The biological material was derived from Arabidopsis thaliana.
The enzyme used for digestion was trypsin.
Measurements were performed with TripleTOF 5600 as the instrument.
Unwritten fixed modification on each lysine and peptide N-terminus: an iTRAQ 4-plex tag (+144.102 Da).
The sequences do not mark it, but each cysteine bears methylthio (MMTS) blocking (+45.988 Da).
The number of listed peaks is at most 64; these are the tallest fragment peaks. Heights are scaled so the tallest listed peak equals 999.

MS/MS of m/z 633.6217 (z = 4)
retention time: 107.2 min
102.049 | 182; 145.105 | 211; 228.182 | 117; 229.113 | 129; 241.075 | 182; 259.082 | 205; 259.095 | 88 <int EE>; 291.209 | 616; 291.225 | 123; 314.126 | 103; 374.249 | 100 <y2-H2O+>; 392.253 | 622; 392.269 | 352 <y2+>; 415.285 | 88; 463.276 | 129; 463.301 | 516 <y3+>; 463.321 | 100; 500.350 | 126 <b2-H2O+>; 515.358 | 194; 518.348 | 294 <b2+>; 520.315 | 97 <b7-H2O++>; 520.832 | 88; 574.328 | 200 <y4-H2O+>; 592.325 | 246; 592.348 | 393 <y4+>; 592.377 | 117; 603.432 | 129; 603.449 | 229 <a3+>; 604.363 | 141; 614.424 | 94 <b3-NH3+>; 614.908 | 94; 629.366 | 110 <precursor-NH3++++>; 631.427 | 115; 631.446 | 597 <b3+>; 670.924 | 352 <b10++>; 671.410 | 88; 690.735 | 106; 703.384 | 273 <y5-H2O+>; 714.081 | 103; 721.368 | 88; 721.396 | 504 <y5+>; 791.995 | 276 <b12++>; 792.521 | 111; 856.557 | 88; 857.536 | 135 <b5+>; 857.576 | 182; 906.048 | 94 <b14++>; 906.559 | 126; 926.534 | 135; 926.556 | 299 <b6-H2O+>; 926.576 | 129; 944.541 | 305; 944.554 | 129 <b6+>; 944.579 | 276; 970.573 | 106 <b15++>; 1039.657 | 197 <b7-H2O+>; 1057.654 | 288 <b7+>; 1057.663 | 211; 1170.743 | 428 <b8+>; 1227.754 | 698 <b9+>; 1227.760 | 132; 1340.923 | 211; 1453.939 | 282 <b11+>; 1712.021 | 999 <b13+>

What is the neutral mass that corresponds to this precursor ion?
Multiplying (m/z − 1.00728) by 4 gives a neutral mass of 2530.458 Da.

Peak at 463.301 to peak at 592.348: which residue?
The observed gap, 129.047, agrees with the residue mass of glutamate (E), 129.043.

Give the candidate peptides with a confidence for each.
{"TKLPESLLGLIEEVEEATK": "99%"}